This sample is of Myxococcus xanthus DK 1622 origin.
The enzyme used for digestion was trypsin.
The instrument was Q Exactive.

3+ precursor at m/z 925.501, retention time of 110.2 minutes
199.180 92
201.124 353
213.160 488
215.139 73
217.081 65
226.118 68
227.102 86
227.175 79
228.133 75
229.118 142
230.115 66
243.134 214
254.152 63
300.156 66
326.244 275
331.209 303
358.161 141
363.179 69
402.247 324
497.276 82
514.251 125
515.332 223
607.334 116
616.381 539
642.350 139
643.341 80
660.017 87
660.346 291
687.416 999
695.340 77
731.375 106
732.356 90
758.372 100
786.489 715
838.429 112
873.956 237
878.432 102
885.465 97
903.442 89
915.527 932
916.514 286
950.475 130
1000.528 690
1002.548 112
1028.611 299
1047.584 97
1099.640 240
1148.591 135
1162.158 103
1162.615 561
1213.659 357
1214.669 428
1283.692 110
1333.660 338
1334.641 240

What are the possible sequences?
1. VLLVDDAHLADPTSLDALEVATLAGVR	very strong

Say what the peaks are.
687.416 -> y(7); 915.527 -> y(9); 786.489 -> y(8); 1162.615 -> b(11); 616.381 -> y(6); 213.160 -> b(2); 1214.669 -> y(12); 1213.659 -> b(24)-H2O++; 201.124 -> int. SL; 402.247 -> y(4); 331.209 -> y(3); 1028.611 -> y(10); 326.244 -> b(3); 1099.640 -> y(11); 873.956 -> b(17)++; 515.332 -> y(5); 243.134 -> int. LE; 229.118 -> int. LD; 514.251 -> int. PTSLD; 838.429 -> b(16)++; 1047.584 -> b(10); 199.180 -> int. LL-CO; 227.175 -> int. LL; 228.133 -> int. AGV; 215.139 -> int. TL; 300.156 -> int. LAD

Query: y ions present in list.
y3, y4, y5, y6, y7, y8, y9, y10, y11 and y12.

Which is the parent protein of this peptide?
non-specific serine/threonine protein kinase (MXAN_3092, Q1D7S8), residues 597 to 623.

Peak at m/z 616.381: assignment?
At m/z 616.381 the ion is y(6), which denotes the last 6 residues (TLAGVR), charge 1+.

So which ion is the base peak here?
m/z: 687.416 | Ion: y(7) | Description: the last 7 residues (ATLAGVR), charge 1+